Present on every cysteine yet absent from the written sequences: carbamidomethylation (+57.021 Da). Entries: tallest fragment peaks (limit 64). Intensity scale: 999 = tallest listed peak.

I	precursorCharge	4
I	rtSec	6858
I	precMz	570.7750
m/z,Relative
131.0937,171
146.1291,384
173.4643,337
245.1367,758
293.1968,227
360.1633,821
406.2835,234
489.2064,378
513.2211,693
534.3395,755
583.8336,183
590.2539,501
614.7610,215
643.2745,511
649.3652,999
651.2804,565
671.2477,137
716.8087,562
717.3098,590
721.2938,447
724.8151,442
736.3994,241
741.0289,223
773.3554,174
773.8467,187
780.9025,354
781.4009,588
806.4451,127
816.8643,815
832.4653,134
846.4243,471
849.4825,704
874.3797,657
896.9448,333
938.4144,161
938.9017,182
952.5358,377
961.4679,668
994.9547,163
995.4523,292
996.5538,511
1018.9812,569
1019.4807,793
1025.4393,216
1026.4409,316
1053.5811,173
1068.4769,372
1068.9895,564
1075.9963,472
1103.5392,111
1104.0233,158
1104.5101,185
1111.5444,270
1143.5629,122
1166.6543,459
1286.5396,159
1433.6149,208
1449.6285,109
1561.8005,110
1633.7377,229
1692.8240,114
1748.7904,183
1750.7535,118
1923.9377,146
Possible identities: {"KFIQDSIFGLCPHMTEDNK": "high"}
Chemical formula: C100H154N26O31S2
Calculated monoisotopic mass: 2279.0715 Da
Mass error: -0.3 ppm
Explained intensity: 73%
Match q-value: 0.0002
Protein: Protein disulfide-isomerase A3 (Pdia3, P27773)
Protein's organism: Mus musculus
Order not shown by the fragments: C11-H13
Ions assigned: 649.37 [c5]; 360.16 [z3]; 816.86 [z14++]; 1019.48 [c17++ iso1]; 245.14 [z2]; 534.34 [c4]; 849.48 [c7]; 961.47 [c16++]; 874.38 [z15++]; 717.31 [z12++ iso1]; 781.40 [c13++ iso1]; 1018.98 [c17++]; 716.81 [z12++]; 643.27 [z11++]; 996.55 [c8]; 590.25 [z5]; 1076.00 [c18++]; 846.42 [c14++]; 1166.65 [c10]; 721.29 [z6]; 146.13 [c1]; 489.21 [z4]; 1068.48 [z18++]; 780.90 [c13++]; 896.94 [c15++]; 995.45 [z17++ iso1]; 736.40 [c6]; 406.28 [c3]; 1633.74 [z14+H]; 293.20 [c2]; 614.76 [z10++]; 1433.61 [z12+H]; 583.83 [c10++]; 773.36 [z13++]; 1053.58 [c9]; 131.09 [z1]; 994.95 [z17++]; 938.41 [z16++]

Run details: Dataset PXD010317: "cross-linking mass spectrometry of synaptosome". Origin (species): Mus musculus. Recorded for this sample: run type: fraction series; strain: C57BL/6; material: hippocampus; extract: synaptosome fraction; treatment: DSSO cross-linking; fraction: SCX fraction 19. Protein digestion was performed with trypsin. Instrument = LTQ Orbitrap Elite; fragmentation = ETD.